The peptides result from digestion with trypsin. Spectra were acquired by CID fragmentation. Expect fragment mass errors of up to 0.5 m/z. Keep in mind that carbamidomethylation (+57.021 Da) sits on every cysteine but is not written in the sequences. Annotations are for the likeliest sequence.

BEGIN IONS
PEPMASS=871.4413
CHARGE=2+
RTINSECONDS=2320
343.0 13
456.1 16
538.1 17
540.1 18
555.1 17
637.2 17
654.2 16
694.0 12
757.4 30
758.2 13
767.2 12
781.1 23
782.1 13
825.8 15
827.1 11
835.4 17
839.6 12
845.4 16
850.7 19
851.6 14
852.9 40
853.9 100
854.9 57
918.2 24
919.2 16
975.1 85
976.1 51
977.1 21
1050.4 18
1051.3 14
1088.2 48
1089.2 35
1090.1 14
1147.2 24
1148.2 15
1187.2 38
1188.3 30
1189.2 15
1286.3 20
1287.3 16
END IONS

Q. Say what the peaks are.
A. [(975.1, "y9+"), (976.1, "y9+ iso1"), (1088.2, "y10+"), (1187.2, "y11+"), (1089.2, "y10+ iso1"), (1188.3, "y11+ iso1"), (757.4, "y14++"), (918.2, "y8+"), (781.1, "y7+"), (1286.3, "y12+"), (555.1, "b5+"), (538.1, "b5-NH3+"), (637.2, "b6-NH3+"), (1287.3, "y12+ iso1"), (456.1, "b4+"), (654.2, "b6+"), (919.2, "y8+ iso1"), (782.1, "y7+ iso1"), (343.0, "b3+"), (694.0, "y6+"), (767.2, "b7+")]

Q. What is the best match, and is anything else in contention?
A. VENIVVIGHSCCGGIK - 0.99

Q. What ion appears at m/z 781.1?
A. The m/z 781.1 peak is y7+, meaning the last 7 residues (SCCGGIK), charge 1+.

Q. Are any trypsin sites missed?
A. Count: 0.

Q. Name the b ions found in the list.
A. b3, b4, b5, b6 and b7.

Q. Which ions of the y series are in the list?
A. y6, y7, y8, y9, y10, y11, y12 and y14.